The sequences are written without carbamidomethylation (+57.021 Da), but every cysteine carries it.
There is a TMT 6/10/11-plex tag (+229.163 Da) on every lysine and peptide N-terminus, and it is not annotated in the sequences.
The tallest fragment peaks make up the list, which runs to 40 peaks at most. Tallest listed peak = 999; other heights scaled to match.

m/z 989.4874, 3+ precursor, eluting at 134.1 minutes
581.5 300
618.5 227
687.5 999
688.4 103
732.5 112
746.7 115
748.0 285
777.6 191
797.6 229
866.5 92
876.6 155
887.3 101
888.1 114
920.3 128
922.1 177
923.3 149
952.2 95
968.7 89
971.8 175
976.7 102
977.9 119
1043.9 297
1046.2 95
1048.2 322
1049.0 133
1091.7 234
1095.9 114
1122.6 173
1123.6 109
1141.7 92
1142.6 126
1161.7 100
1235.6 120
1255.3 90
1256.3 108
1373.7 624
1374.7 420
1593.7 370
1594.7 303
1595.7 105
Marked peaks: y5 at 777.6 | y6 at 876.6 | y9 at 1161.7 | y9^2 at 581.5 | y11 at 1373.7 | y11^2 at 687.5 | y15^2 at 866.5 | b4 at 732.5 | b7 at 1122.6 | b8 at 1235.6 | b8^2 at 618.5 | b11^2 at 748.0 | b12 at 1593.7 | b12^2 at 797.6 | b15^2 at 952.2 | b17^2 at 1046.2 | b18^2 at 1095.9 | b16-H2O^2 at 971.8 | b7+i at 1123.6 | y11+i at 1374.7 | b12+i at 1594.7
What it could be:
  CWGVDFQLGSDVPDPGMVNEGTK - fairly confident, 90%
PTMs: only the fixed ones; Molecular formula: C124[13C]8H202N30[15N]2O41S2; Explained intensity: 66%; Bond coverage: 9 of 22; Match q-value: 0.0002; Protein: Disintegrin and metalloproteinase domain-containing protein 9 (ADAM9, Q13443); Organism: Homo sapiens; Order not shown by the fragments: C1-V4, D5-Q7, G9-D11, P13-D14, G16-M17, N19-K23

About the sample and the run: This sample is of Homo sapiens origin. Digested with trypsin. MS instrument: Orbitrap Fusion Lumos | fragmentation: CID. Fragment masses are of low resolution, good to about 0.5 m/z.